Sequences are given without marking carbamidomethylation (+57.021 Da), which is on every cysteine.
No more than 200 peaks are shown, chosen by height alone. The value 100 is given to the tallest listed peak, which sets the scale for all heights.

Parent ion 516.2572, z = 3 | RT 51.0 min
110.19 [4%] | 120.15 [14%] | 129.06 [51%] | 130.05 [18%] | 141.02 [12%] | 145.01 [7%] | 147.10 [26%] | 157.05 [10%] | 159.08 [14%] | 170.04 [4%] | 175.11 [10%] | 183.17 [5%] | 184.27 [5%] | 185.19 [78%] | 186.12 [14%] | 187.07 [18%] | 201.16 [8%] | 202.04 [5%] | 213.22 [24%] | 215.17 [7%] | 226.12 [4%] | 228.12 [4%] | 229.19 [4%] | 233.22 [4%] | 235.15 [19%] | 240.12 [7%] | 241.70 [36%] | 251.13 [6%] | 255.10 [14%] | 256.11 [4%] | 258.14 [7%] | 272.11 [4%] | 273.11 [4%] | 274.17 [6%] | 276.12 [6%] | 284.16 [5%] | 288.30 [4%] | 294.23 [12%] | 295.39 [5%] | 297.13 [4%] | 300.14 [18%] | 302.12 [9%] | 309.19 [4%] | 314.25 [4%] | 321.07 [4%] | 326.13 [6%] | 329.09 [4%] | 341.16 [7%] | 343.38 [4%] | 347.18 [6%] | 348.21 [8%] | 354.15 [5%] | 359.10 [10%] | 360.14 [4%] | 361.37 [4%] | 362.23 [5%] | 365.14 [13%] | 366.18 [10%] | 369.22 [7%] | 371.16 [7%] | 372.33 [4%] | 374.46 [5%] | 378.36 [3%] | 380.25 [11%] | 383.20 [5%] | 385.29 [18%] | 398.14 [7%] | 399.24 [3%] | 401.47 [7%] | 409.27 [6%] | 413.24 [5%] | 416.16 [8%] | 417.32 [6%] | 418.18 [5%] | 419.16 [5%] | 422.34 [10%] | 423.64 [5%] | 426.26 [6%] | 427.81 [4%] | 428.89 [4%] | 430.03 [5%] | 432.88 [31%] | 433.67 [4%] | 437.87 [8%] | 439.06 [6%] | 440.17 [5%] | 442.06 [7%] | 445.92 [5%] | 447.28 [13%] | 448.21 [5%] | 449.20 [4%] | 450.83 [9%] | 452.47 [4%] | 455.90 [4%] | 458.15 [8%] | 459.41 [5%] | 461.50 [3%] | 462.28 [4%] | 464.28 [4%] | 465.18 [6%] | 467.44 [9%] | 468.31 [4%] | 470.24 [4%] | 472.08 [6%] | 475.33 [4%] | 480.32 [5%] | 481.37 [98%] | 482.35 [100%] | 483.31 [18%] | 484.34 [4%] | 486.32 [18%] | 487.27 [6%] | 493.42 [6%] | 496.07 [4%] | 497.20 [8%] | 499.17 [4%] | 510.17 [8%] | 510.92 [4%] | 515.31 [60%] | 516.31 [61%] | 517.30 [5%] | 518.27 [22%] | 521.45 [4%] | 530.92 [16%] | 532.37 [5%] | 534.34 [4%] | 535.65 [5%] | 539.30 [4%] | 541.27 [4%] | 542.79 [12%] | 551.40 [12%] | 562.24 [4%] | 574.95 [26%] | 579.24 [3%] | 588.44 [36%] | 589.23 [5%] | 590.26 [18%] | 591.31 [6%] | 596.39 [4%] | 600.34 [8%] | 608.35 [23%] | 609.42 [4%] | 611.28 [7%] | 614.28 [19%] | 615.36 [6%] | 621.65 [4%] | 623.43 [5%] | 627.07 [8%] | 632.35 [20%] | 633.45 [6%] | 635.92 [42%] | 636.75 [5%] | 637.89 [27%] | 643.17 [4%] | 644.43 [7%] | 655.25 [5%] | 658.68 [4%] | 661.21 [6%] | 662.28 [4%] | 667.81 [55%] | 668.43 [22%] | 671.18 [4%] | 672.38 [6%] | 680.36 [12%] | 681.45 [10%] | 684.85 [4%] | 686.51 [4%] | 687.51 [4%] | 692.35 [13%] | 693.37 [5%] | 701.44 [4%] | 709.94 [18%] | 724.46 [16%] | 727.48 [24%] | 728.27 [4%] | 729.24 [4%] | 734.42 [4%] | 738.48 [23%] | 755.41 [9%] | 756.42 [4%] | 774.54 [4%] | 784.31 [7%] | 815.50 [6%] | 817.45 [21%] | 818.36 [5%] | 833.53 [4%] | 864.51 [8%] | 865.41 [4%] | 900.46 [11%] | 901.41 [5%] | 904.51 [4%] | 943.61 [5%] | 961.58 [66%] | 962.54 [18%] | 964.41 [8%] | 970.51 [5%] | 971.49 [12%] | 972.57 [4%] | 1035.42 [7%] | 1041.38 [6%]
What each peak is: 147.10 = y1, 294.23 = y2, 365.14 = y3, 551.40 = y5, 680.36 = y6, 817.45 = y7, 964.41 = y8, 574.95 = y10²⁺, 632.35 = y11²⁺, 667.81 = y12²⁺, 724.46 = y13²⁺, 213.22 = b2, 284.16 = b3, 129.06 = y1-H2O, 185.19 = a2, 518.27 = y9²⁺ or b10-H2O²⁺, 110.19 = H immonium, 120.15 = F immonium, 818.36 = y7 13C
Top candidate: VLADIAM(+15.99)HEGEAFK
Match probability: 99%
PTMs: oxidation on M7
Elemental formula: C68H107N17O22S
Theoretical neutral mass: 1545.7497 Da
Explained intensity: 19%
Bonds covered: 11 of 13
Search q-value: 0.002
Protein: Large ribosomal subunit protein bL20 (rplT, A0A147JBG1)
Residues: 94-107
Observed mass: 1545.750 Da
Order not fixed by the main ion series: I5-A6, G10-E11

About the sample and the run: The study's record names Rhizobium sp. Leaf68 and Sphingomonas sp. Leaf257. Peptides were produced with trypsin as the protease. Fragmentation was carried out by HCD, with Orbitrap Fusion as the instrument. The fragment scans are low resolution (about ±0.5 m/z).